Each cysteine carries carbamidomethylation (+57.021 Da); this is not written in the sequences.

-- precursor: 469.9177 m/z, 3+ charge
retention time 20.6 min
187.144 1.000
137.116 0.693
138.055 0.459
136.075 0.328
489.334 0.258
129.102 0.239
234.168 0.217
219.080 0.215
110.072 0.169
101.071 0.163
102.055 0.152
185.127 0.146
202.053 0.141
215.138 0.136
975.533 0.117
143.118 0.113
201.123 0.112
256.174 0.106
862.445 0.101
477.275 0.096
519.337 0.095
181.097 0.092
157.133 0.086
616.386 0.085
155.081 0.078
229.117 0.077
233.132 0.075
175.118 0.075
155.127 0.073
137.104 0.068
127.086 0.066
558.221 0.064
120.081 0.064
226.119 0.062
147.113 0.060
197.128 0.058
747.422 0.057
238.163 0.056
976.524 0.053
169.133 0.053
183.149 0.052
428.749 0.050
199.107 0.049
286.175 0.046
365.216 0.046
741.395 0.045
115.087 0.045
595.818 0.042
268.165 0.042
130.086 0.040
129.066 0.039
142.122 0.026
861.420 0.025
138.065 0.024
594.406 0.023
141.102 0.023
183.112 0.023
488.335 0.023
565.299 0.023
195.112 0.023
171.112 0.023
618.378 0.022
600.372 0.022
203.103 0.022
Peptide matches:
  TLAM(ox)LDEEPK(+8)TK(+8) (99%)
Modified residues: oxidation on M4, a heavy SILAC label on K10 and a heavy SILAC label on K12
Neutral mass: 1406.731 Da
Order taken from the database: T1-L2, P9-K10
Labelled peaks:
102.06  Imm-E
137.12  y1-H2O
155.13  y1
187.14  a2
197.13  b2-H2O
215.14  b2
238.16  y2-H2O
256.17  y2
268.17  b3-H2O
286.18  b3
489.33  y4
600.37  y5-H2O
618.38  y5
747.42  y6
862.45  y7
975.53  y8

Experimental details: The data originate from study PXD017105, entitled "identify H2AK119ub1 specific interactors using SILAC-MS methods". The specimen is from Homo sapiens. Sample details: strain: HEK293T; material: nuclear extract pull-down; extract: mononucleosome pull-down, in-gel digest; bait: H2AK119ub1 mononucleosome and unmodified H2A mononucleosome mixed. The proteins underwent trypsin digestion. MS instrument: Q Exactive | fragmentation: HCD.